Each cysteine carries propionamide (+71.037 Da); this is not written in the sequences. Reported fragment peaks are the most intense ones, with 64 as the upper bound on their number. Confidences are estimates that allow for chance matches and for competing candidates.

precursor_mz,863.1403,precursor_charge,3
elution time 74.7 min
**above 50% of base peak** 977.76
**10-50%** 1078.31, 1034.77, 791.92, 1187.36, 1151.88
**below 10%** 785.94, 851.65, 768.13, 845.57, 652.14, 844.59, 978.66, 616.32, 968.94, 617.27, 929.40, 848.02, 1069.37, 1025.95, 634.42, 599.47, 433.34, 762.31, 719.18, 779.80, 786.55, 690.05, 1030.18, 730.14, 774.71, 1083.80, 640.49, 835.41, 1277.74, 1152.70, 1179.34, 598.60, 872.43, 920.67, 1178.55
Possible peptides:
- TIAFSNPNGQVTITLSAVEDLIKR, strong, 90%
Modifications: none
Formula: C114H191N31O37
Monoisotopic mass: 2586.4017 Da
Precursor error: -1.0 ppm
Backbone bonds with an ion: 7 of 23
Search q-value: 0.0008
Fragment matches:
652.14	y18+++
768.13	y21+++
785.94	y22-H2O+++
791.92	y22+++
845.57	b8+
929.40	y17++
977.76	y18++
1034.77	y19++
1078.31	y20++
1151.88	y21++
1187.36	y22++

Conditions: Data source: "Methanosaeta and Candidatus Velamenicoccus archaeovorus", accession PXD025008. Conditions of this sample: run type: fraction series; organism: Methanosaeta and Candidatus Velamenicoccus archaeovorus (enrichment culture); material: cells; medium: methanogenic medium with limonene as carbon source; extract: 10 000 S pellet (10kS cells); fraction: gel slice 10. Cleaved with trypsin. Run on LTQ Orbitrap Velos, fragmented with CID. Fragment masses are of low resolution, good to about 0.5 m/z.